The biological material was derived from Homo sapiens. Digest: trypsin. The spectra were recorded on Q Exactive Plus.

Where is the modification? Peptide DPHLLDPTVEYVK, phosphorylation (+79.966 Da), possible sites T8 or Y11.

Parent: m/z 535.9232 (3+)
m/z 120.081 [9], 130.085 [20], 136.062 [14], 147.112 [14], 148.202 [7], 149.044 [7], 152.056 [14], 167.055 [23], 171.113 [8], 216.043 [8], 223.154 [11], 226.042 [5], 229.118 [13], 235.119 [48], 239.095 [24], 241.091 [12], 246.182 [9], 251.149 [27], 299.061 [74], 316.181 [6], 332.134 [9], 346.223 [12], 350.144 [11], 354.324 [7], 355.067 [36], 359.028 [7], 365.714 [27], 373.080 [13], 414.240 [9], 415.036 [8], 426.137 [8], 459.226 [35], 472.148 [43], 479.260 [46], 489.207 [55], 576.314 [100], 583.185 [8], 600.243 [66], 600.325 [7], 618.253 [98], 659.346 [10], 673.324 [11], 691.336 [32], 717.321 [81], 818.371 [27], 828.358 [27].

When tested against y3 at 489.207, y4 at 618.253 and y5 at 717.321, the placement at Y11 holds and the placement at T8 does not. Modification site Y11, peptide DPHLLDPTVEY[Phospho]VK.

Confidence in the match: secure
Peak assignments: 130.09 [y1-NH3], 147.11 [y1], 216.04 [Y(ph) immonium], 223.15 [int HL-CO], 229.12 [int LD], 235.12 [int PH], 246.18 [y2], 251.15 [int HL], 332.13 [b3-H2O], 350.14 [b3], 355.07 [int EY[Phospho]-H2O], 373.08 [int EY[Phospho]], 472.15 [int VEY[Phospho]], 479.26 [int HLLD], 489.21 [y3], 576.31 [b5], 600.24 [y4-H2O], 618.25 [y4], 673.32 [b6-H2O], 691.34 [b6], 717.32 [y5], 818.37 [y6]